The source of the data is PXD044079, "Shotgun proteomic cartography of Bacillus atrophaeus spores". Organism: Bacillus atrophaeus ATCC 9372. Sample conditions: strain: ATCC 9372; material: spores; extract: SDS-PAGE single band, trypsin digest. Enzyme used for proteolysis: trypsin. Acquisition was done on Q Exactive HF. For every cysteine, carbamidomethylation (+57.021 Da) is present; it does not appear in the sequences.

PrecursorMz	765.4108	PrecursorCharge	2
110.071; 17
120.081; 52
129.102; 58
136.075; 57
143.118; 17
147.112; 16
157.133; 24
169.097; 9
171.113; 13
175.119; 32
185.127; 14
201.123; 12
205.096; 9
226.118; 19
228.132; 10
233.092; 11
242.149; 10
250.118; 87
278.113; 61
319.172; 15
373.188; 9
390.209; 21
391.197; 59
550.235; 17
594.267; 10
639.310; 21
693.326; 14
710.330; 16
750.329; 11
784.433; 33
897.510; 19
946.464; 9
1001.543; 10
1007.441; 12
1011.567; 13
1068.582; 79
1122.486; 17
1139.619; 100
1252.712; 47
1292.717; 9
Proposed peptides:
1. NYLAGNLSFYVIR, 0.99
Modified residues: none
Chemical formula: C72H108N18O19
Calculated mass: 1528.8038 Da
Error: +2.1 ppm
Intensity explained: 67%
Backbone bonds with an ion: 7 of 12
Species: Bacillus atrophaeus
Order not shown by the fragments: N1-Y2, S8-I12
Fragment ions: 1139.619: y(10) | 250.118: a(2) | 1068.582: y(9) | 278.113: b(2) | 391.197: b(3) | 136.075: imm Y | 120.081: imm F | 1252.712: y(11) | 784.433: y(6) | 175.119: y(1) | 157.133: int LA-CO | 897.510: y(7) | 185.127: int LA | 1011.567: y(8) | 201.123: int LS | 228.132: int NL | 242.149: int LAG | 373.188: b(3)-H2O